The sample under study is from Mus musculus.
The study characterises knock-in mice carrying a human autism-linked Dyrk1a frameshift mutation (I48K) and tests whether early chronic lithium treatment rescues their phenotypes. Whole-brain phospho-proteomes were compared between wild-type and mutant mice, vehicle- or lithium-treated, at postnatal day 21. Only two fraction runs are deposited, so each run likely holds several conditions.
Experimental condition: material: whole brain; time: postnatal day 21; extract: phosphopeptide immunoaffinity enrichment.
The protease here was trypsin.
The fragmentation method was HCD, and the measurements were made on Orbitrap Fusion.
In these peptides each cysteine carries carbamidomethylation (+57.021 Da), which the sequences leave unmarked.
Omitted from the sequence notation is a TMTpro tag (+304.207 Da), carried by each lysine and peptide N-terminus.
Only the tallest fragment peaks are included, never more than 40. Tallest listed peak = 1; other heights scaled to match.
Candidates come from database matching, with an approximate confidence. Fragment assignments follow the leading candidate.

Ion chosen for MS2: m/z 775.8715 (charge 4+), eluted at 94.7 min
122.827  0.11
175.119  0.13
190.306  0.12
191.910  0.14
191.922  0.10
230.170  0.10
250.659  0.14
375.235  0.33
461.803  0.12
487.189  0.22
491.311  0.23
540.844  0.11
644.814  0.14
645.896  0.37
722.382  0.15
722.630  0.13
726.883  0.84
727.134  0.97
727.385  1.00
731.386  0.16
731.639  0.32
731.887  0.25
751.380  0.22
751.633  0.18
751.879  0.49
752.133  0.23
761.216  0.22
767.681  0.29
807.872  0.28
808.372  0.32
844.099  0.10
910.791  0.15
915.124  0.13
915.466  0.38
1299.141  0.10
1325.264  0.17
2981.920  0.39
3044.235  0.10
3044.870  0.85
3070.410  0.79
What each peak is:
  175.119 y1 +R
  375.235 y3 +LS
  461.803 b3++ +KNA
  644.814 y11-H3PO4++
  807.872 y14-H3PO4++
  645.896 b6-H3PO4++
  751.380 precursor-H3PO4++++
  751.633 precursor-H3PO4++++ iso1
  751.879 precursor-H3PO4++++ iso2
  752.133 precursor-H3PO4++++ iso3
  808.372 y14-H3PO4++ iso1
Call: KNAWLS(ph)PNDSDRELES(ph)DLSR
Assignment confidence: fair
Also possible: KNAWLS(ph)PNDS(ph)DRELESDLSR - speculative
Same sequence; the site is what is uncertain.
From protein: Protein unc-13 homolog C (Unc13c, Q8K0T7)
Organism: Mus musculus
Measured neutral mass: 3099.457 Da